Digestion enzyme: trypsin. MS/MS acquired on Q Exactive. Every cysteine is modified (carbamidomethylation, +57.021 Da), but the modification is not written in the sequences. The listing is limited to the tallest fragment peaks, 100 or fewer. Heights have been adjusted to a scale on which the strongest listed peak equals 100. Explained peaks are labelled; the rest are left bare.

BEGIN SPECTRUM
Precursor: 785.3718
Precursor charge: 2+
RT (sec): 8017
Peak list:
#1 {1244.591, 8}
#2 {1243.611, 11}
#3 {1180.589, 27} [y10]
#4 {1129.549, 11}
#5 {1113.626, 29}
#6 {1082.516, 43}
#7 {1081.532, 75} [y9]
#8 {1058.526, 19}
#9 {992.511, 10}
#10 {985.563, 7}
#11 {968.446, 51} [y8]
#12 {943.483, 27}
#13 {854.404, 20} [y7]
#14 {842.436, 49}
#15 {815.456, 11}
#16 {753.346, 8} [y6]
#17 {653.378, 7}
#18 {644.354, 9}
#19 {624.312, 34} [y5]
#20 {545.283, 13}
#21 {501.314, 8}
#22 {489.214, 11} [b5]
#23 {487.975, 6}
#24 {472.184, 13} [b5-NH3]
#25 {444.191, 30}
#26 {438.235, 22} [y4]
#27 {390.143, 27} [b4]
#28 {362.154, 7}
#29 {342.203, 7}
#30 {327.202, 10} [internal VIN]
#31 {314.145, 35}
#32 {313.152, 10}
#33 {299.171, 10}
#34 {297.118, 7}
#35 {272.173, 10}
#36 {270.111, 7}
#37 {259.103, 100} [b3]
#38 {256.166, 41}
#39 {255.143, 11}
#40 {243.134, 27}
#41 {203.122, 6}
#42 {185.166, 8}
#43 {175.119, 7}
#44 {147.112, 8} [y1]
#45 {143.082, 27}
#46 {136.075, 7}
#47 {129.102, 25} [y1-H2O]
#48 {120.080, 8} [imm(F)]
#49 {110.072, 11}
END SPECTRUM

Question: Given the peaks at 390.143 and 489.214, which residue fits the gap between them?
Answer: The residue mass of valine (V) is 99.068, which matches the gap of 99.071.

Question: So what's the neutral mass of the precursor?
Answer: It comes to 1568.729 Da, via (m/z − 1.00728) × 2.

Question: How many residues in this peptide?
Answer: It contains 14 residues.

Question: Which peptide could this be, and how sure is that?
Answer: SGNMVINTEWGSFK
Assignment confidence: 0.99

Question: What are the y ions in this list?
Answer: y1, y4, y5, y6, y7, y8, y9 and y10.

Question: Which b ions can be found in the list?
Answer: b3, b4 and b5.